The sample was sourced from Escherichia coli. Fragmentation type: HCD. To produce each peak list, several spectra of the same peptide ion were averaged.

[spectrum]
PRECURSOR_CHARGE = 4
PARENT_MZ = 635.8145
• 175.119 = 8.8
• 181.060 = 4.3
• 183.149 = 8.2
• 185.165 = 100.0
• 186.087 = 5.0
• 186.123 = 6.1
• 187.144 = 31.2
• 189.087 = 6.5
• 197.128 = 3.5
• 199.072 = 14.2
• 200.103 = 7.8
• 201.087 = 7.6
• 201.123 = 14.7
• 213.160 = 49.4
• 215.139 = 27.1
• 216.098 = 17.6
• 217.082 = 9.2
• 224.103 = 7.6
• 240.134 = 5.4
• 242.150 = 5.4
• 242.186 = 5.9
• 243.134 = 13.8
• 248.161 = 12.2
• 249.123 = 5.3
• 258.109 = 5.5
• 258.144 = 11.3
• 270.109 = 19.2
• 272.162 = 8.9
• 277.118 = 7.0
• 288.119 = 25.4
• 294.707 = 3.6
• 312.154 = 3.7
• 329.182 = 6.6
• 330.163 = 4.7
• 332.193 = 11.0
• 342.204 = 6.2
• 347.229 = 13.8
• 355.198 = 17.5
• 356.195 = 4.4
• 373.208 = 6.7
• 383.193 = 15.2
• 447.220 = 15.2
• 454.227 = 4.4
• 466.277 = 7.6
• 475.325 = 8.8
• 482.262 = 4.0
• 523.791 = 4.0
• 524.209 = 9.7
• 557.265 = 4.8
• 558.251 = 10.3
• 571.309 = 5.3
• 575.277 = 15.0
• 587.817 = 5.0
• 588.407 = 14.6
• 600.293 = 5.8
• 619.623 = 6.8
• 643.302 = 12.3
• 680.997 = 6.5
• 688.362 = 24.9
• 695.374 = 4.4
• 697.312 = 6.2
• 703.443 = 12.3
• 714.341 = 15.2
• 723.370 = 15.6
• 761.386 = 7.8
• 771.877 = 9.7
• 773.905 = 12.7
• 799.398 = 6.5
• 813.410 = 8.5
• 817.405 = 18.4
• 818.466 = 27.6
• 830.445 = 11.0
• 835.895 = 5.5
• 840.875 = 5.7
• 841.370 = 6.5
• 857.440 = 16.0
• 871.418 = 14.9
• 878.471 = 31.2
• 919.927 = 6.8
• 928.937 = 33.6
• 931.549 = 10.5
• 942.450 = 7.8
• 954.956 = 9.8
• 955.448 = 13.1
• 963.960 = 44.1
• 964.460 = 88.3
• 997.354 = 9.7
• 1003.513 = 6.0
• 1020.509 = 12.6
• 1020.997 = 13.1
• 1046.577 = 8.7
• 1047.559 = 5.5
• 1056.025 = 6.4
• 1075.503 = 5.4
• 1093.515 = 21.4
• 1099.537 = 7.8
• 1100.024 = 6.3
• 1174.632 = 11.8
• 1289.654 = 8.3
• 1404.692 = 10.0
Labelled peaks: a2 at 185.165 | int ES-CO at 189.087 | int ES-H2O at 199.072 | int AE at 201.087 | int VT at 201.123 | b2 at 213.160 | int LE-CO at 215.139 | int ES at 217.082 | int LK at 242.186 | int LE at 243.134 | y2 at 248.161 | int AN[Deamidated]A at 258.109 | int ESA-H2O at 270.109 | int SAI at 272.162 | int ESA at 288.119 | y5 2+ at 294.707 | int LES-H2O at 312.154 | int LES at 330.163 | b3 at 342.204 | y3 at 347.229 | y10 3+ at 373.208 | y8 2+ at 466.277 | y4 at 475.325 | b5-H2O at 482.262 | y9 2+ at 523.791 | y11 2+ at 587.817 | y5 at 588.407 | y17 3+ at 619.623 | y18 3+ at 643.302 | y19 3+ at 680.997 | y6 at 703.443 | y7 at 818.466 | y15 2+ at 835.895 | y16 2+ at 871.418 | y17-H2O 2+ at 919.927 | y17 2+ at 928.937 | y8 at 931.549 | y18-H2O 2+ at 955.448 | y18 2+ at 964.460 | y19 2+ at 1020.997 | y9 at 1046.577 | y21 2+ at 1100.024 | y11 at 1174.632 | y12 at 1289.654 | y13 at 1404.692
Leading candidate: VLESAIAN[Deamidated]AEHN[Deamidated]DGADIDDLKVTK
Chance of being right: 99%
Alternative assignments: none close
Calculated monoisotopic mass: 2539.2290 Da
Explained intensity: 54%
Bond coverage: 19 of 23
Residues the ladder does not order: V1-L2, S4-A5, E10-H11, T23-K24